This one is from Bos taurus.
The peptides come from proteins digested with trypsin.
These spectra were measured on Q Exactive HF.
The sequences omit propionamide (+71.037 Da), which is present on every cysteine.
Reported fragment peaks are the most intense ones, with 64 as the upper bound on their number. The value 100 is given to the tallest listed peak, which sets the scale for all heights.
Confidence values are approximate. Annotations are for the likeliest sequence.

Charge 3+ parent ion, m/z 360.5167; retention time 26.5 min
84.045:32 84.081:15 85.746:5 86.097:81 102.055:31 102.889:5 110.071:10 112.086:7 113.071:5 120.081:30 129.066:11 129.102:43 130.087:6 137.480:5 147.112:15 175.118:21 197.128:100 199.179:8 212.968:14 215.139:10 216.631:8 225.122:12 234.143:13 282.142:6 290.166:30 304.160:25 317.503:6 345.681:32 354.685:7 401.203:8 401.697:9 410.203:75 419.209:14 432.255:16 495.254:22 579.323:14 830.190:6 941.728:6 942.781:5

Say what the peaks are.
imm(E-H2O) at 84.05 | imm(K-NH3) at 84.08 | imm(L/I) at 86.10 | a1 at 102.06 | imm(R-NH3) at 112.09 | imm(F) at 120.08 | y1 at 175.12 | a2 at 215.14 | y3++ at 216.63 | b2-H2O at 225.12 | y4++ at 290.17 | y2 at 304.16 | y7+++ at 317.50 | y5-H2O++ at 345.68 | y5++ at 354.69 | y6-H2O++ at 410.20 | y6++ at 419.21 | y3 at 432.26 | y4 at 579.32

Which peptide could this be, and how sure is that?
ELEEFKER
Certainty: very strong
Other candidates: none in contention